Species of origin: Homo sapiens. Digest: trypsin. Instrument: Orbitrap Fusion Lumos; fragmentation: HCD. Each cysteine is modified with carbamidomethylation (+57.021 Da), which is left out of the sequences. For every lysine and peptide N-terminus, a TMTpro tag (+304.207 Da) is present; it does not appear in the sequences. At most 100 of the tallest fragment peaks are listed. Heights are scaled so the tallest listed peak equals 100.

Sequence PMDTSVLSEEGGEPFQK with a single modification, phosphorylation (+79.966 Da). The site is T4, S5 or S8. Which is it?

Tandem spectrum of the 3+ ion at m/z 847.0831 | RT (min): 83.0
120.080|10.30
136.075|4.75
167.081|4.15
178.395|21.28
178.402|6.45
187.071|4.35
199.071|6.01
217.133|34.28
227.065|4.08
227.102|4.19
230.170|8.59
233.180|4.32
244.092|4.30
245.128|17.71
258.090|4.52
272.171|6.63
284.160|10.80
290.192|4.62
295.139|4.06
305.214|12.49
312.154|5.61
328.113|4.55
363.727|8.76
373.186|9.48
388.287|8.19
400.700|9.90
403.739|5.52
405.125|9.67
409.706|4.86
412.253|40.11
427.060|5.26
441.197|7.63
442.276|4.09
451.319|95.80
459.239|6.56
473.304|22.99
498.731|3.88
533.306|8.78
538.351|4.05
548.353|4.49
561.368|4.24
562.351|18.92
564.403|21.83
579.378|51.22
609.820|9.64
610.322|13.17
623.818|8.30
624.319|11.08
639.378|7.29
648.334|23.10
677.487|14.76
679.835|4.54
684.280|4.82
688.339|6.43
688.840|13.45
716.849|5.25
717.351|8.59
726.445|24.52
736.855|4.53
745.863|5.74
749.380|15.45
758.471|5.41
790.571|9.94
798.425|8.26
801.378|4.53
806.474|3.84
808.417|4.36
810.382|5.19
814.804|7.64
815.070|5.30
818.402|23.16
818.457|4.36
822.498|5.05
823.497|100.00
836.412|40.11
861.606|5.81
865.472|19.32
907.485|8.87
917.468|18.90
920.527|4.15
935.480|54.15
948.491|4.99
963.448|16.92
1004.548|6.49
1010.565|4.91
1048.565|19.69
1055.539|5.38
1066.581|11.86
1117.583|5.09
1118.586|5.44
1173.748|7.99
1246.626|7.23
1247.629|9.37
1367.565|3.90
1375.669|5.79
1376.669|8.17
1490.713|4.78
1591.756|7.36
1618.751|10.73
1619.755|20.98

Modified at S8: PMDTSVLS[Phospho]EEGGEPFQK. Agreement with b5+ at 836.412 and b6+ at 935.480 is found for S8 but not for S5. S8, not T4, is consistent with b4+ at 749.380, b5+ at 836.412 and b6+ at 935.480.

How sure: 99%
Explained peaks: 451.319 -> y1+, 579.378 -> y2+, 290.192 -> y2++, 726.445 -> y3+, 363.727 -> y3++, 823.497 -> y4+, 412.253 -> y4++, 1066.581 -> y7+, 533.306 -> b2+, 648.334 -> b3+, 749.380 -> b4+, 836.412 -> b5+, 935.480 -> b6+, 1048.565 -> b7+, 561.368 -> y2-H2O+, 562.351 -> y2-NH3+, 806.474 -> y4-NH3+, 403.739 -> y4-NH3++, 818.402 -> b5-H2O+, 917.468 -> b6-H2O+, 1117.583 -> b8-H3PO4+, 1246.626 -> b9-H3PO4+, 1375.669 -> b10-H3PO4+, 1618.751 -> b13-H3PO4+, 808.417 -> a5+, 907.485 -> a6+, 187.071 -> internal EG, 217.133 -> internal PF-CO, 227.102 -> internal EP, 244.092 -> internal EGG, 245.128 -> internal PF, 373.186 -> internal PFQ, 120.080 -> Imm-F, 305.214 -> tag ion, 1118.586 -> b8-H3PO4+ isotope, 1247.629 -> b9-H3PO4+ isotope, 1376.669 -> b10-H3PO4+ isotope